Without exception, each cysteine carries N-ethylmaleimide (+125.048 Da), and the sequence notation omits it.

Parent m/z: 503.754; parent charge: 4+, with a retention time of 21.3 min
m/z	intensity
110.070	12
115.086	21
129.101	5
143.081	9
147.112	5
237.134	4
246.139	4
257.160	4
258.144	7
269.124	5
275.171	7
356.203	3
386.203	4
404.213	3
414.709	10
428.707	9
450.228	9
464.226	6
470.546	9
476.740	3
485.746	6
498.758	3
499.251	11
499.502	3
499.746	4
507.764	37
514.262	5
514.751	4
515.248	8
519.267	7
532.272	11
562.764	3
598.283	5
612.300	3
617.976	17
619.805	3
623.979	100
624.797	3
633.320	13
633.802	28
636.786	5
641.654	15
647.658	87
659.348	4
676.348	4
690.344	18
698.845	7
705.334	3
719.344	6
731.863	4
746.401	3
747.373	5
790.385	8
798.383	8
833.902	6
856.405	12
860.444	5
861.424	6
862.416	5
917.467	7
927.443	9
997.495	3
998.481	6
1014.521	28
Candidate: AAGRYPTSGHPGNLTQEQK
Reliability: confident
Share of listed intensity explained: 75%
Peak annotations: imm H (110.070), a2+ (115.086), y1-H2O+ (129.101), b2+ (143.081), y1+ (147.112), y2-H2O+ (257.160), y2-NH3+ (258.144), int. PGN (269.124), y2+ (275.171), b4+ (356.203), y3-H2O+ (386.203), y3+ (404.213), y8-H2O++ (450.228), y9-H2O++ (498.758), precursor-H2O++++ (499.251), precursor-NH3++++ (499.502), b10++ (499.746), y9++ (507.764), y4-H2O+ (514.262), y4-NH3+ (515.248), b5+ (519.267), y4+ (532.272), y17+++ (623.979), b13-H2O++ (624.797), y5+ (633.320), b13++ (633.802), y18+++ (647.658), b14++ (690.344), y13++ (698.845), b15-H2O++ (731.863), y6+ (746.401), y14++ (747.373), y7+ (860.444), b9+ (861.424), y8+ (917.467), y9-NH3+ (997.495), b10+ (998.481), y9+ (1014.521)

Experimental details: The study's record names Yarrowia lipolytica and Rhodotorula toruloides. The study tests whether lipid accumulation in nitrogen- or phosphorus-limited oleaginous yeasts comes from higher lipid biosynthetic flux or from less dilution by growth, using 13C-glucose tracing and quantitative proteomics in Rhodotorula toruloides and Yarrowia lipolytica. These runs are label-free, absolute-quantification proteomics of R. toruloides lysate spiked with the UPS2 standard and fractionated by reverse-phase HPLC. Conditions of this sample: strain: IFO0880; material: cells; method: label-free data-dependent acquisition, Orbitrap Fusion Lumos. The proteins had been digested by trypsin. Tandem mass spectra were obtained by HCD.